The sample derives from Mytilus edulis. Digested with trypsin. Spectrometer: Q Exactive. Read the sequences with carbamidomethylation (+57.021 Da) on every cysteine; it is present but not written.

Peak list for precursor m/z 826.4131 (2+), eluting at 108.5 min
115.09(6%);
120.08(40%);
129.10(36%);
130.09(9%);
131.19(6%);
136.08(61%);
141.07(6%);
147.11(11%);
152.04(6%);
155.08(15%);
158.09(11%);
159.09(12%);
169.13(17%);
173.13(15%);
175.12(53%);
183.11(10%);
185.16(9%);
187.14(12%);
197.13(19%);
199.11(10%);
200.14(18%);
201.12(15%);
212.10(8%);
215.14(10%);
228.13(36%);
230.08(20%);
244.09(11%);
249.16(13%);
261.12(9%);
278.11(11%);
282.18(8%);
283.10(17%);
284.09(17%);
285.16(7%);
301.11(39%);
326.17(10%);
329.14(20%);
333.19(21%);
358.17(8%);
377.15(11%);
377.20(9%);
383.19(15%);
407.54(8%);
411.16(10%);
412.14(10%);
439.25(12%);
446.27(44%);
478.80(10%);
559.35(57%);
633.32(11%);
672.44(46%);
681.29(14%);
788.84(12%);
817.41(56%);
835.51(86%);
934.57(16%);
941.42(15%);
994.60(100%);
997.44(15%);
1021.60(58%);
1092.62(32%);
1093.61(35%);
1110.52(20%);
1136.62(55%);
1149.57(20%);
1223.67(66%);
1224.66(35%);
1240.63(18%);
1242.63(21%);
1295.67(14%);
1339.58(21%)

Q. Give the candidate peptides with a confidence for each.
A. QGDQSDSVYIILTGR, probability 0.90

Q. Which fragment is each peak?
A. 136.08 (imm. Y) | 158.09 (a2) | 175.12 (y1) | 187.14 (internal-LT-CO) | 197.13 (internal-LT-H2O) | 215.14 (internal-LT) | 244.09 (internal-DQ) | 283.10 (b3-H2O) | 284.09 (b3-NH3) | 301.11 (b3) | 333.19 (y3) | 411.16 (b4-H2O) | 412.14 (b4-NH3) | 446.27 (y4) | 559.35 (y5) | 672.44 (y6) | 817.41 (precursor-H2O 2+) | 934.57 (y8) | 1021.60 (y9) | 1136.62 (y10)

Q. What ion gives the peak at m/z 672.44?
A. The ion y6 accounts for m/z 672.44: the last 6 residues (IILTGR), charge 1+.

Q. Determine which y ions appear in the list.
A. y1, y3, y4, y5, y6, y8, y9 and y10.